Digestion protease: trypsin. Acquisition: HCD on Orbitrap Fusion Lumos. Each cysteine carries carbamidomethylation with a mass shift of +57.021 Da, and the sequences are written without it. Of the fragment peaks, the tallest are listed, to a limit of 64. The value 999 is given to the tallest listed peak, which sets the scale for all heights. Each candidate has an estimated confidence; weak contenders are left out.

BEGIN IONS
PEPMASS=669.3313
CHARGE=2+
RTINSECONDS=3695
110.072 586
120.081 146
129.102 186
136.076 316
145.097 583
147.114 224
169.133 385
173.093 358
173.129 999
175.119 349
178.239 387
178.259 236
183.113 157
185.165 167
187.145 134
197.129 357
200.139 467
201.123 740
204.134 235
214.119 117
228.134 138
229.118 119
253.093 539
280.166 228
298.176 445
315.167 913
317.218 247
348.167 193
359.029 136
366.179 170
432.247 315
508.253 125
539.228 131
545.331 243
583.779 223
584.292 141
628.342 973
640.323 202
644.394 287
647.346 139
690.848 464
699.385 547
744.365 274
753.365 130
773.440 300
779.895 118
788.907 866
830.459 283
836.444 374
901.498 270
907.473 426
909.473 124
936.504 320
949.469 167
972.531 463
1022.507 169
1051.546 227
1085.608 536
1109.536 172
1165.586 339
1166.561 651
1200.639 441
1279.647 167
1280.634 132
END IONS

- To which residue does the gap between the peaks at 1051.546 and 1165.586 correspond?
  The gap comes to 114.040. The residue that fits is asparagine (N), residue mass 114.043.

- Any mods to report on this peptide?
  No, there is none to report.

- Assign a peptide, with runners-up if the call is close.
  - TANDYEVIDLGK (99%)

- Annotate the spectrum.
  129.10 -> y1-H2O, 136.08 -> imm. Y, 145.10 -> a2, 147.11 -> y1, 173.09 -> b2, 204.13 -> y2, 317.22 -> y3, 432.25 -> y4, 545.33 -> y5, 644.39 -> y6, 773.44 -> y7, 936.50 -> y8, 1051.55 -> y9, 1165.59 -> y10

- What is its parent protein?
  Cobalamin B12-binding protein (Moth_1447, Q2RII2), residues 444 to 455.